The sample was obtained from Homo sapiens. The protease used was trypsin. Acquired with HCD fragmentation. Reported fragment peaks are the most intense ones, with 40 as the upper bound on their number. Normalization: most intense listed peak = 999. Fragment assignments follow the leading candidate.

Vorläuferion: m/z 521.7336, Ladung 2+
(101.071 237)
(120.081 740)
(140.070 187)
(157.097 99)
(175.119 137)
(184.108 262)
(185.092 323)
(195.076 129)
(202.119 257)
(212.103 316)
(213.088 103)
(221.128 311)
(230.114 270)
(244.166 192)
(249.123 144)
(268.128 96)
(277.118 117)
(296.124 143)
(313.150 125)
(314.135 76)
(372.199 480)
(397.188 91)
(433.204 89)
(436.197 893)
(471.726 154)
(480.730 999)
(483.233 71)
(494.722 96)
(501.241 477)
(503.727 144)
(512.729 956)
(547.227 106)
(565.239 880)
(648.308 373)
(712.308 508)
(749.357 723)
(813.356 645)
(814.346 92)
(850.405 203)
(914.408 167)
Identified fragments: 175.119 = y1, 436.197 = y4, 565.239 = y5, 712.308 = y6, 813.356 = y7, 914.408 = y8, 230.114 = b2, 372.199 = y4-CH4SO, 501.241 = y5-CH4SO, 547.227 = y5-H2O, 648.308 = y6-CH4SO, 749.357 = y7-CH4SO, 850.405 = y8-CH4SO, 212.103 = b2-H2O, 213.088 = b2-NH3, 313.150 = b3-H2O, 314.135 = b3-NH3, 101.071 = a1, 202.119 = a2, 512.729 = prec-H2O^2, 221.128 = int(TF-CO), 249.123 = int(TF), 277.118 = int(FE), 120.081 = Imm-F
Proposed peptide: QTTFEGGM[+15.9949]R
Match confidence: 0.99
Elemental formula: C42H67N13O16S | Precursor error: -2.2 ppm | Explained intensity: 74% | Bond coverage: 6 of 8 | Taxon: Homo sapiens | Neutral mass: 1041.453 Da